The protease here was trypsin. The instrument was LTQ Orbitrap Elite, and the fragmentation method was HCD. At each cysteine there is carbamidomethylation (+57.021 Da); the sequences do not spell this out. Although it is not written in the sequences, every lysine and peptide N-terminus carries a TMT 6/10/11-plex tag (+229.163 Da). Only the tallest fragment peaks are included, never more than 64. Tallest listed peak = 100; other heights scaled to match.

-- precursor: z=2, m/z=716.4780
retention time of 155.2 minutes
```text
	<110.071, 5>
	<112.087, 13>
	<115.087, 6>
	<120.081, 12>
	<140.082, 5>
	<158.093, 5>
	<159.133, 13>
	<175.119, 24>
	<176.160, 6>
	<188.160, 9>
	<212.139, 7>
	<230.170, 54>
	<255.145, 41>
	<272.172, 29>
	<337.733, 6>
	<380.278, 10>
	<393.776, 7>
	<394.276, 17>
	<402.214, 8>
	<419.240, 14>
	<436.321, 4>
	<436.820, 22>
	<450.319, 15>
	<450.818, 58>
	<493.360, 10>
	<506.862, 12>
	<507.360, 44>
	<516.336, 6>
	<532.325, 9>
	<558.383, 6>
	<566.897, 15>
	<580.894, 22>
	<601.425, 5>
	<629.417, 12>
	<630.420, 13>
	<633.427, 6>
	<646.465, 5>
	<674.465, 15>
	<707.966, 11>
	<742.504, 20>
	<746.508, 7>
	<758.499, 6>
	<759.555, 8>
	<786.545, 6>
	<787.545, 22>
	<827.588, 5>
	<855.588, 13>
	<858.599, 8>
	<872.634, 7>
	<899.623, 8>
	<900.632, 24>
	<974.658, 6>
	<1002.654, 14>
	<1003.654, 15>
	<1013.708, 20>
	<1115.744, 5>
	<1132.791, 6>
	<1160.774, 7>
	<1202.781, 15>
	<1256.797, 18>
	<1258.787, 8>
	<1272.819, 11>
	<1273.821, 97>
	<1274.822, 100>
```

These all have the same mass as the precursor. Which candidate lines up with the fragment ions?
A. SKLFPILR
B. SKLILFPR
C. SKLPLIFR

B, i.e. SKLILFPR.

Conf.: confident
Identified fragments: 112.087 Imm-R-NH3, 120.081 Imm-F, 158.093 y(1)-NH3+, 175.119 y(1)+, 230.170 tag ion, 255.145 y(2)-NH3+, 272.172 y(2)+, 402.214 y(3)-NH3+, 419.240 y(3)+, 450.818 b(4)++, 507.360 b(5)++, 532.325 y(4)+, 558.383 y(7)++, 580.894 b(6)++, 629.417 b(7)++, 646.465 a(2)+, 674.465 b(2)+, 707.966 p-NH3++, 758.499 y(6)+, 759.555 a(3)+, 787.545 b(3)+, 872.634 a(4)+, 900.632 b(4)+, 1013.708 b(5)+, 1115.744 y(7)+, 1132.791 a(6)+, 1160.774 b(6)+